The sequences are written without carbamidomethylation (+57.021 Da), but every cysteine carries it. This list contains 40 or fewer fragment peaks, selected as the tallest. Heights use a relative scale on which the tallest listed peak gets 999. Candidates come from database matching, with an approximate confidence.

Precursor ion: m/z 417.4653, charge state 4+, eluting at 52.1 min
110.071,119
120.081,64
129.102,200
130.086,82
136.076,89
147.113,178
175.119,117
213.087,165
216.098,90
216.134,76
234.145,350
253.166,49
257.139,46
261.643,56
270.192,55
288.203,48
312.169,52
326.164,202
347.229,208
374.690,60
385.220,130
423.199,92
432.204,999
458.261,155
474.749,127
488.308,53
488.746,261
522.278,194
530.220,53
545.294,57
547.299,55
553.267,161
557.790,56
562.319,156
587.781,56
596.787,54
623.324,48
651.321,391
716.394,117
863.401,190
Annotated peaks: 147.113 is y1 | 234.145 is y2 | 347.229 is y3 | 562.319 is y5 | 270.192 is b2 | 385.220 is b3 | 522.278 is b4 | 261.643 is b4^2+ | 651.321 is b5 | 326.164 is b5^2+ | 374.690 is b6^2+ | 863.401 is b7 | 432.204 is b7^2+ | 488.746 is b8^2+ | 553.267 is b9^2+ | 596.787 is b10^2+ | 129.102 is y1-H2O | 130.086 is y1-NH3 | 216.134 is y2-H2O | 458.261 is y4-NH3 | 545.294 is y5-NH3 | 253.166 is b2-NH3 | 423.199 is b7-H2O^2+ | 587.781 is b10-H2O^2+ | 623.324 is a5 | 213.087 is int PD | 216.098 is int SQ | 110.071 is imm(H)
ID: LRDHEPDLESQISK (0.99)
Mass error: -0.1 ppm
Explained intensity: 85%
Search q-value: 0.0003
Measured neutral mass: 1665.832 Da
Order taken from the database: L1-R2

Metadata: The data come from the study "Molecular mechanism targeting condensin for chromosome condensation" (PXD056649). Source species: Saccharomyces cerevisiae. Recorded for this sample: material: recombinant full-length Sgo1 with condensin holo-complex; treatment: BS3 crosslinking; extract: gel band, GluC then trypsin digest. Digestion enzyme: trypsin. Data were collected on Orbitrap Fusion Lumos.